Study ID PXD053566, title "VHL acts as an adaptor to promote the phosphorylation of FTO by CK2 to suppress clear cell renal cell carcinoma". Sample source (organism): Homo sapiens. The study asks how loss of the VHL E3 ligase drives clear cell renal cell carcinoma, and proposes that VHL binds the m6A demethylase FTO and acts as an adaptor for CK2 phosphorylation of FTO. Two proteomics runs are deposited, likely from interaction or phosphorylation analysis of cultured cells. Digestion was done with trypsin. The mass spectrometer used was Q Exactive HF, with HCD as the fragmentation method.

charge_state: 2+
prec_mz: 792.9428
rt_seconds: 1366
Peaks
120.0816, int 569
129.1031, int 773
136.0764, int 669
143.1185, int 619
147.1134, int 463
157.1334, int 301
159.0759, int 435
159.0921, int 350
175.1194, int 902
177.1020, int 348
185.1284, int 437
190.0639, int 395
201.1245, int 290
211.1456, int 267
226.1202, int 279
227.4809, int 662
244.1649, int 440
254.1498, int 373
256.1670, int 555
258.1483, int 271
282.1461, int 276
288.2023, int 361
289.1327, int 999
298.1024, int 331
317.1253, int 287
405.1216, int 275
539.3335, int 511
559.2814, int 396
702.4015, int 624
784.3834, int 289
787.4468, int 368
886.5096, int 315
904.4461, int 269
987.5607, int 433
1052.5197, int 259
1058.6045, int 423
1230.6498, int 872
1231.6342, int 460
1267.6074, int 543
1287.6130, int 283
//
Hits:
1. LAAVD(+57.02)ATVNQVLASR	high
Mods: carbamidomethylation on D5
Formula: C67H117N21O23
Calculated monoisotopic mass: 1583.8631 Da
Mass error: +5.0 ppm
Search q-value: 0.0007
Source protein: Protein disulfide-isomerase A6 (PDIA6, Q15084)
Annotation:
a2+	157.1334
y1+	175.1194
b2+	185.1284
b3+	256.1670
y7+	787.4468
y8+	886.5096
y9+	987.5607
y10+	1058.6045
y11+	1230.6498